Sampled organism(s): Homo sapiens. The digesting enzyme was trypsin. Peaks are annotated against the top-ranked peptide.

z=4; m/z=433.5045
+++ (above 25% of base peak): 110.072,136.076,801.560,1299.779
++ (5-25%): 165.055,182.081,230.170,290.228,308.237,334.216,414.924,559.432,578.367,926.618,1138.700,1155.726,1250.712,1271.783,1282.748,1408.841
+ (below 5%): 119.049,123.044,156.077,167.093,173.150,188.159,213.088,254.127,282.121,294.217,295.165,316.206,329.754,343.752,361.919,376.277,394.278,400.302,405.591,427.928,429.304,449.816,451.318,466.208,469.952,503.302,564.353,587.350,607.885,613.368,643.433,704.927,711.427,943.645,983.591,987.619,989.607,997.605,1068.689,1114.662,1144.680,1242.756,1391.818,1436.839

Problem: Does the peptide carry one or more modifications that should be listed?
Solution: Yes. Modification(s): a TMT 6/10/11-plex tag on the N-terminus and a TMT 6/10/11-plex tag on K1.

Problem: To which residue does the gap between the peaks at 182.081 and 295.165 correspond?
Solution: Difference 113.084, in line with leucine or isoleucine (L/I) (residue mass 113.084).

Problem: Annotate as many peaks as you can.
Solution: 182.081 [y1 +Y], 295.165 [y2 +L], 294.217 [b1²⁺ +(tmt)-K(tmt)], 343.752 [b2²⁺ +V], 394.278 [b3²⁺ +T], 943.645 [b4 +R], 1155.726 [b6 +PD], 578.367 [b6²⁺], 1242.756 [b7 +S], 414.924 [b7³⁺], 1299.779 [b8 +G], 1436.839 [b9 +H], 926.618 [b4-NH3], 1138.700 [b6-NH3], 613.368 [b7-NH3²⁺], 1282.748 [b8-NH3], 559.432 [a1], 1271.783 [a8], 1408.841 [a9], 213.088 [PD internal], 282.121 [SGH internal], 110.072 [immonium H], 136.076 [immonium Y], 230.170 [tag ion]

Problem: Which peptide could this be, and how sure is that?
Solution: (tmt)-K(tmt)VTRPDSGHLY [near certain]

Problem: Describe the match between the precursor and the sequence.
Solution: The error is +0.5 ppm, given a calculated m/z of 433.5043.

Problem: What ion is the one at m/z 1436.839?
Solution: That's b9 at m/z 1436.839, in other words the first 9 residues (KVTRPDSGH), charge 1+.

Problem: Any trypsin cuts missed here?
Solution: Yes; the enzyme missed 1, after K1.

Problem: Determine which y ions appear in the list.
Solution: y1 and y2.